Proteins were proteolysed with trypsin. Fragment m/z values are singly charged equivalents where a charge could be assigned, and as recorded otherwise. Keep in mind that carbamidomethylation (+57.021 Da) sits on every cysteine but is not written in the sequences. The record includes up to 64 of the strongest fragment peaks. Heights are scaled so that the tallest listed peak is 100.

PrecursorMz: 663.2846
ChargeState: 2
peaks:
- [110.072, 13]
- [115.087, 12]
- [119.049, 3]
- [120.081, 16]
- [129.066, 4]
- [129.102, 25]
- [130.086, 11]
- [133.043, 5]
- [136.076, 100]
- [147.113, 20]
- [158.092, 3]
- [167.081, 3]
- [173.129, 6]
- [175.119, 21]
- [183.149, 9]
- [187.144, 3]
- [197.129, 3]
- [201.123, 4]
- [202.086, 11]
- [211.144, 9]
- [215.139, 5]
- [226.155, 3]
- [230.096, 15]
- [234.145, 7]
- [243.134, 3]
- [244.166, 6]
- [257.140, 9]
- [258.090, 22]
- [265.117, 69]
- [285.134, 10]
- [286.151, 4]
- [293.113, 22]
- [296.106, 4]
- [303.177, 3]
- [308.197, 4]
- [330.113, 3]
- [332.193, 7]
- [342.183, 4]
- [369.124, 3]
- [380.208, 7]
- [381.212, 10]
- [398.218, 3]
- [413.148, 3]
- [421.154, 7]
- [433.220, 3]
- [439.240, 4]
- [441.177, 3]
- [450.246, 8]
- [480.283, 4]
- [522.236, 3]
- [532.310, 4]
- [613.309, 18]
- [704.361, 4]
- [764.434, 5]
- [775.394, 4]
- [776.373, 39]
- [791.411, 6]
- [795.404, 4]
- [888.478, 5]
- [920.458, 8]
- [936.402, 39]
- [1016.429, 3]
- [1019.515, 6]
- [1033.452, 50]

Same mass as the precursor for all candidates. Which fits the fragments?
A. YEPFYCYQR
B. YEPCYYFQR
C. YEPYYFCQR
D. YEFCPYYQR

Answer: B

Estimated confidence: 99%
Explained peaks:
120.081 imm. F
133.043 imm. C(cam)
136.076 imm. Y
158.092 y1-NH3
175.119 y1
230.096 PC-CO internal
258.090 PC internal
265.117 a2
286.151 y2-NH3
293.113 b2
303.177 y2
421.154 PCY internal
433.220 y3-NH3
450.246 y3
613.309 y4
776.373 y5
936.402 y6
1016.429 y7-NH3
1033.452 y7